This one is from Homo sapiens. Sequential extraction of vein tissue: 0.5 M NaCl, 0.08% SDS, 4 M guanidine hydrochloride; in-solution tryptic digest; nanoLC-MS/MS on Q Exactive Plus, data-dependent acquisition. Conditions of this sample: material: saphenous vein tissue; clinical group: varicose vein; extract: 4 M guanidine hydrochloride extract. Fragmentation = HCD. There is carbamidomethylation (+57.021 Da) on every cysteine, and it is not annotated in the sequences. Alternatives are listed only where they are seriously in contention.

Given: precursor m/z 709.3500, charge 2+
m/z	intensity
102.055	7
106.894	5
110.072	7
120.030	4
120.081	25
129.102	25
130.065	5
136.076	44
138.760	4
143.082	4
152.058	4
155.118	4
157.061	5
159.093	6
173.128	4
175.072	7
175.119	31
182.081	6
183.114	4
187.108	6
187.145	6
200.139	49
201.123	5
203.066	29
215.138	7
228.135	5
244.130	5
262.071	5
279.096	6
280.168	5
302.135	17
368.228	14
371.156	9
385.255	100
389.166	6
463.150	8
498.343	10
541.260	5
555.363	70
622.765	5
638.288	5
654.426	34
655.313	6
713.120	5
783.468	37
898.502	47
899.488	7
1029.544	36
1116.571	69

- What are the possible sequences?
  SDVSMDEVGIPLR
Match confidence: firm, 99%

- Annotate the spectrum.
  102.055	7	imm(E)
106.894	5	?
110.072	7	?
120.030	4	?
120.081	25	?
129.102	25	?
130.065	5	?
136.076	44	?
138.760	4	?
143.082	4	?
152.058	4	?
155.118	4	?
157.061	5	?
159.093	6	?
173.128	4	?
175.072	7	a2
175.119	31	y1
182.081	6	?
183.114	4	?
187.108	6	int. VS
187.145	6	?
200.139	49	?
201.123	5	?
203.066	29	b2
215.138	7	?
228.135	5	?
244.130	5	?
262.071	5	?
279.096	6	?
280.168	5	?
302.135	17	b3
368.228	14	y3-NH3
371.156	9	b4-H2O
385.255	100	y3
389.166	6	b4
463.150	8	int. SMDE
498.343	10	y4
541.260	5	?
555.363	70	y5
622.765	5	?
638.288	5	?
654.426	34	y6
655.313	6	?
713.120	5	?
783.468	37	y7
898.502	47	y8
899.488	7	?
1029.544	36	y9
1116.571	69	y10

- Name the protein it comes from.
  Sorbin and SH3 domain-containing protein 1 (SORBS1, Q9BX66), residues 374 to 386.